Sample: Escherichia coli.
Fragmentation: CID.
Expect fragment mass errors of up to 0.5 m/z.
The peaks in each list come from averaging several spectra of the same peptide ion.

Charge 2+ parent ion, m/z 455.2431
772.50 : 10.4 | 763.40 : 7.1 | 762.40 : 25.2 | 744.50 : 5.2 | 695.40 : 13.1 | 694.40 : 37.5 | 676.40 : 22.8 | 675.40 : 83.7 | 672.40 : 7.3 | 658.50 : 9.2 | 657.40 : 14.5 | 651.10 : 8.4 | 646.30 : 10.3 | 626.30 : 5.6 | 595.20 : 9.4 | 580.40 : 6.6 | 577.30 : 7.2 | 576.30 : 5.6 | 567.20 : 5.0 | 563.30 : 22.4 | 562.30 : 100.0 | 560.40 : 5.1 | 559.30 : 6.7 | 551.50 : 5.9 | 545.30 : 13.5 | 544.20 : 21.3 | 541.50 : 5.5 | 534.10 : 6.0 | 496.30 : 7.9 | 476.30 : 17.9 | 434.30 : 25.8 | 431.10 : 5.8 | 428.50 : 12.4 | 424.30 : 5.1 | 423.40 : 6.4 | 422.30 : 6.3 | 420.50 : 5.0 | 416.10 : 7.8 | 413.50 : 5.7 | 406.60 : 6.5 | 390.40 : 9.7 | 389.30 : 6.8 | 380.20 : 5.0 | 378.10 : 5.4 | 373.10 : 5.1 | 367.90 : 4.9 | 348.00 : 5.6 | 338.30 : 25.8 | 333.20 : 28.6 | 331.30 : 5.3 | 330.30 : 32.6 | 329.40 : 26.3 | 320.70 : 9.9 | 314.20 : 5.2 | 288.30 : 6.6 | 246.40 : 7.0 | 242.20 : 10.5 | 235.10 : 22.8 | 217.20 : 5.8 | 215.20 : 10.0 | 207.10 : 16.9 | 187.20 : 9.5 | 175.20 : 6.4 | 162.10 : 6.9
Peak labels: 175.20: y1 | 207.10: a2 | 217.20: b2-H2O | 235.10: b2 | 330.30: b3-H2O | 333.20: y3 | 338.30: y6(2+) | 434.30: y4 | 476.30: b4 | 559.30: b5-H2O | 562.30: y5 | 563.30: y5 13C | 577.30: b5 | 646.30: b6-H2O | 657.40: y6-H2O | 675.40: y6 | 676.40: y6 13C | 744.50: y7-H2O | 762.40: y7 | 763.40: y7 13C
Assignment: FSLQTSAR (confident, 99%)
Modified residues: none | Calculated mass: 908.4716 Da | Explained intensity: 56% | Bonds covered: 6 of 7 | Order not fixed by the main ion series: S6-A7